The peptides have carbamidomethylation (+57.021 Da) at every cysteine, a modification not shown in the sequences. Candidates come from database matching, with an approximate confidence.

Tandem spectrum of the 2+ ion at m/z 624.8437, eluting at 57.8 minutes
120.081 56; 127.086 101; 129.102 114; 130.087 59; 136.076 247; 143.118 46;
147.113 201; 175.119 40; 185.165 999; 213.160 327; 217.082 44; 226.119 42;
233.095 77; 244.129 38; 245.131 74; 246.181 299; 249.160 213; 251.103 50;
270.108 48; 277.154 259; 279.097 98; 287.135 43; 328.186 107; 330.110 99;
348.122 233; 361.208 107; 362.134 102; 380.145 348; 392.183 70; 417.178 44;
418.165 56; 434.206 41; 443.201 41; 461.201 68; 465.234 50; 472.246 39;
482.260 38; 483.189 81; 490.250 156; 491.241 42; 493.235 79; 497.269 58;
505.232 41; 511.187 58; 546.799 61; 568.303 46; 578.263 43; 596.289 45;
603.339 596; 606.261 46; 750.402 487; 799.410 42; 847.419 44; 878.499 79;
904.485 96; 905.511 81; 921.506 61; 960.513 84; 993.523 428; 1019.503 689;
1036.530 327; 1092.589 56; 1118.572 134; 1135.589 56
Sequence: LVDK[+43.0058]FLEDVK
ID confidence: strong
Modified residues: carbamylation on K4 | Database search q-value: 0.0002 | Species: Homo sapiens | Observed mass: 1247.673 Da | Order taken from the database: none
Annotated peaks:
120.081 → imm F
129.102 → y1-H2O
130.087 → y1-NH3
147.113 → y1
185.165 → a2
213.160 → b2
246.181 → y2
287.135 → int(DK[+43.0058])
328.186 → b3
361.208 → y3
434.206 → int(DK[+43.0058]F)
482.260 → b4-NH3
490.250 → y4
505.232 → int(FLED)
568.303 → y9++
603.339 → y5
750.402 → y6
904.485 → y7-NH3
921.506 → y7
1019.503 → y8-NH3
1036.530 → y8
1118.572 → y9-NH3
1135.589 → y9

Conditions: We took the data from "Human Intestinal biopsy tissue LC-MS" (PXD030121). Origin (species): Homo sapiens. Sample conditions: material: colon biopsy tissue; clinical group: severe ulcerative colitis; treatment: none (no infliximab history). Peptides were produced with trypsin as the protease. Instrument used: Orbitrap Exploris 480. Fragmentation used: HCD.